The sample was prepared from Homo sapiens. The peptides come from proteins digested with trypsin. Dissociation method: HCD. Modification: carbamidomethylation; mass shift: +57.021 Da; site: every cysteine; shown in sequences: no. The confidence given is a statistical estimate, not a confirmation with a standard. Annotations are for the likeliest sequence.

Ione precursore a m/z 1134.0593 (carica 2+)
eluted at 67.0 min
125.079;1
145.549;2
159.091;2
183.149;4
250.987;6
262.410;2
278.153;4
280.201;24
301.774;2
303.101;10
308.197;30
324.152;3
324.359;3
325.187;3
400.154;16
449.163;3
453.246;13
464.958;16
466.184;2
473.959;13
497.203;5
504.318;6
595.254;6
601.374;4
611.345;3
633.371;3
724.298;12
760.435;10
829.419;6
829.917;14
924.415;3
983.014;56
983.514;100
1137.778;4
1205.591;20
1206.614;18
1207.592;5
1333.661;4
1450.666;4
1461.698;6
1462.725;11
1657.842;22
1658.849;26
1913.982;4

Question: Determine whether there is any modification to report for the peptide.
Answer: Yes. Mods: acetylation on the N-terminus.

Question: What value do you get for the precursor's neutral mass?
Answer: Take the m/z, subtract 1.00728, multiply what remains by 2, and you get 2266.104 Da.

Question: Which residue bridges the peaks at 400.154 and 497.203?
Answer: A gap of 97.049 fits proline (P), residue mass 97.053.

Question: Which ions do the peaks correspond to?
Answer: 278.153 y2 | 595.254 y5 | 724.298 y6 | 924.415 y8 | 1205.591 y11 | 1333.661 y12 | 1461.698 y14 | 1657.842 y16 | 829.419 y16(2+) | 983.014 y19(2+) | 303.101 b2 | 400.154 b3 | 497.203 b4 | 308.197 internal PPL | 325.187 internal PVGA | 453.246 internal PVGAQ | 504.318 internal PPLPV | 983.514 y19(2+) iso1 | 1658.849 y16 iso1

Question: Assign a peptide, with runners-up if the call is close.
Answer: [Acetyl]-MEPPLPVGAQPLATVEGMEMK
Probability correct: 0.99

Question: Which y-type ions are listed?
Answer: y2, y5, y6, y8, y11, y12, y14, y16 and y19.

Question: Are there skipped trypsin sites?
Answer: Zero.